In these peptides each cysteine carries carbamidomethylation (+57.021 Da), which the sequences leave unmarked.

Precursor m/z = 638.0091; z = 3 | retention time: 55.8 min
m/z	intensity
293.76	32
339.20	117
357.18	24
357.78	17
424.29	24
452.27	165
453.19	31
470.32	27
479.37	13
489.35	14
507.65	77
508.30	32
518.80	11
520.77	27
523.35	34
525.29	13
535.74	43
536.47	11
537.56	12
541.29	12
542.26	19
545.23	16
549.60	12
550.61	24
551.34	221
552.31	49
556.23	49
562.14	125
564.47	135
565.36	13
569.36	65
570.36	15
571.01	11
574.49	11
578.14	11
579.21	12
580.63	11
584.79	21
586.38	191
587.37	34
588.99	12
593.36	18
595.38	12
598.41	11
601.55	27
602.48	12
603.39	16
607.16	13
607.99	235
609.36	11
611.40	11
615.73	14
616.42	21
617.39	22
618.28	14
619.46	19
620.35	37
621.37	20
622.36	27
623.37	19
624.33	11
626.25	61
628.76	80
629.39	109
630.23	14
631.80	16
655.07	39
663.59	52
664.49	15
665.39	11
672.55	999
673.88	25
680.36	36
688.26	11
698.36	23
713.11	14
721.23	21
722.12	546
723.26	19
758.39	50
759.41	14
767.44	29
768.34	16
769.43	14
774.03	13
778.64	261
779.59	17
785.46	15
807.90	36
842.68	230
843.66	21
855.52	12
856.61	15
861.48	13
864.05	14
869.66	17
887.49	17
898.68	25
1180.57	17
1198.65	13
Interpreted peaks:
* 663.59 = y11++
* 842.68 = y14++ +ETK
* 562.14 = y14+++
* 586.38 = y5-NH3
* 569.36 = b5-H2O
* 698.36 = b6-NH3
* 570.36 = b5-H2O 13C
Rank 1: DLETKKQITDHTVN(deam)LR
Reliability: 0.75
Observed mass: 1911.005 Da

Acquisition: Sample source (organism): Homo sapiens. Conditions of this sample: method: Orbitrap Fusion Lumos, trypsin digest, CID. The digest was prepared with trypsin. The data were collected using CID fragmentation. The fragment scans are low resolution (about ±0.5 m/z).